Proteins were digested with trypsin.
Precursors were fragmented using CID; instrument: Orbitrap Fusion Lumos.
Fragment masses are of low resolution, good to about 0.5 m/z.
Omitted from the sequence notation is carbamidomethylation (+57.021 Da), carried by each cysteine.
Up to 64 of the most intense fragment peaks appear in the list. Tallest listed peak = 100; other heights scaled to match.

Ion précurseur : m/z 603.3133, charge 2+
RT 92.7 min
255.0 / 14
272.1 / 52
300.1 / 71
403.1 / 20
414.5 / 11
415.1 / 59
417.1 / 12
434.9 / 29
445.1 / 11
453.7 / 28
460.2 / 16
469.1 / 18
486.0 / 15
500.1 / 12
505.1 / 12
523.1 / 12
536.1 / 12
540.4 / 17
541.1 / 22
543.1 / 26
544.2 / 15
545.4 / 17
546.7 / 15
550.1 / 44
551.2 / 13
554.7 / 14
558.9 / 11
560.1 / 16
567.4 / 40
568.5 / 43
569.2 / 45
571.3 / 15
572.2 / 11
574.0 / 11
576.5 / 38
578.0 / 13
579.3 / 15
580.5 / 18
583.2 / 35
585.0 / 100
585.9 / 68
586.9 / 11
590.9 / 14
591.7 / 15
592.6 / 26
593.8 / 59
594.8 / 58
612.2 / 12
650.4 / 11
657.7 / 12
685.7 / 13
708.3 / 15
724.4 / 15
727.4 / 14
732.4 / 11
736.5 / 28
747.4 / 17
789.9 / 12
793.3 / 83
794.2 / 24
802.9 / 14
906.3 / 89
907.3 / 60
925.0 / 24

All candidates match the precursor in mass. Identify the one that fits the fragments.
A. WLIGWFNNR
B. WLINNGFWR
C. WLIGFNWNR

Best fit: A
Per candidate, the matched b and y ions number 8 for A, 4 for B and 5 for C.

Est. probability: 0.98
Peaks accounted for: a2 = 272.1, b2 = 300.1, y3 = 403.1, y7 2+ = 453.7, y4 = 550.1, y4 M+1 = 551.2, y6 = 793.3, y6 M+1 = 794.2, y7 = 906.3, y7 M+1 = 907.3